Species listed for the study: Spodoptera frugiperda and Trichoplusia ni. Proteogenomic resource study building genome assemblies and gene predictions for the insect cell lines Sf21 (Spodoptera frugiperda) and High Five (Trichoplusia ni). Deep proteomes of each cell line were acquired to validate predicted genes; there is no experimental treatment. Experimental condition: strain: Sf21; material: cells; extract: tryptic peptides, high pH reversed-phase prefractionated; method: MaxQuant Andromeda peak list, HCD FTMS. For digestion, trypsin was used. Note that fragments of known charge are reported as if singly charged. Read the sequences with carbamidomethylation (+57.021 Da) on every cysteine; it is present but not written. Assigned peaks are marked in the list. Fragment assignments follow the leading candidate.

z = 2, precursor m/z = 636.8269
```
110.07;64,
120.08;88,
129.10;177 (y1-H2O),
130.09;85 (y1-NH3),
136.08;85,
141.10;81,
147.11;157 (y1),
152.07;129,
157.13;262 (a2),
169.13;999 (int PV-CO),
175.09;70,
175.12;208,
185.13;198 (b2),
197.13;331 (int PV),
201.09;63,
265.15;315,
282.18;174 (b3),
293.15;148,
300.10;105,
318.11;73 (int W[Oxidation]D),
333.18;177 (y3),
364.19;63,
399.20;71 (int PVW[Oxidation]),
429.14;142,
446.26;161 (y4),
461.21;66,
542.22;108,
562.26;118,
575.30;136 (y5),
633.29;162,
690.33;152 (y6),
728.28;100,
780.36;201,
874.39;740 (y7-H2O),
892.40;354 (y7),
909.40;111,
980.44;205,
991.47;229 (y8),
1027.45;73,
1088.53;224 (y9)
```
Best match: LAPVW[Oxidation]DELGEK
ID confidence: 90%
Modified residues: oxidation on W5
Molecular formula: C58H89N13O19
Monoisotopic mass: 1271.6398 Da
Bonds covered: 8 of 10
Residues the ladder does not order: L1-A2, G9-E10